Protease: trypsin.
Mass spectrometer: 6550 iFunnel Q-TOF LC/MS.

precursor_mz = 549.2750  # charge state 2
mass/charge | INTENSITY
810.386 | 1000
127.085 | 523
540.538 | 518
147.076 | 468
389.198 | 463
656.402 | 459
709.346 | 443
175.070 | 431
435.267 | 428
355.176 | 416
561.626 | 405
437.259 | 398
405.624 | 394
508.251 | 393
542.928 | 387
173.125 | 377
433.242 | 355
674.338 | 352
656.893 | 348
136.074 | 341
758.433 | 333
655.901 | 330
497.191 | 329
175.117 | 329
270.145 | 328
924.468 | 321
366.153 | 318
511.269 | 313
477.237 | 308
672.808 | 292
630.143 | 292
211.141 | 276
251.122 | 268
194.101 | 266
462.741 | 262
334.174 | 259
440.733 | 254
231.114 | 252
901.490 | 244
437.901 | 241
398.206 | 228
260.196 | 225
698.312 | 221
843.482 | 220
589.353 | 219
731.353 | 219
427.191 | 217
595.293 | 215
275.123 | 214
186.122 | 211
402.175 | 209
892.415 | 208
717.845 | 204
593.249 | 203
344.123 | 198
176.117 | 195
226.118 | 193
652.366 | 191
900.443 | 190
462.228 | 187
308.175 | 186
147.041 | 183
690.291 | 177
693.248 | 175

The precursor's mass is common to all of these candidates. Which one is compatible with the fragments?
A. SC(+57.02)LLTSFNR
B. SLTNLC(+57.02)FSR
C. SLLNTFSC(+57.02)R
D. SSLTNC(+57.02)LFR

Option: D; peptide: SSLTNC(+57.02)LFR. Matching the b and y ions to the spectrum gives 1 for A, 1 for B, 1 for C and 8 for D.

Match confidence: secure, 99%
Peak identities: a2 at 147.08 | b2 at 175.07 | y1 at 175.12 | b3-H2O at 270.15 | y5 2+ at 355.18 | b4 at 389.20 | y3 at 435.27 | y4 at 595.29 | y5 at 709.35 | y6 at 810.39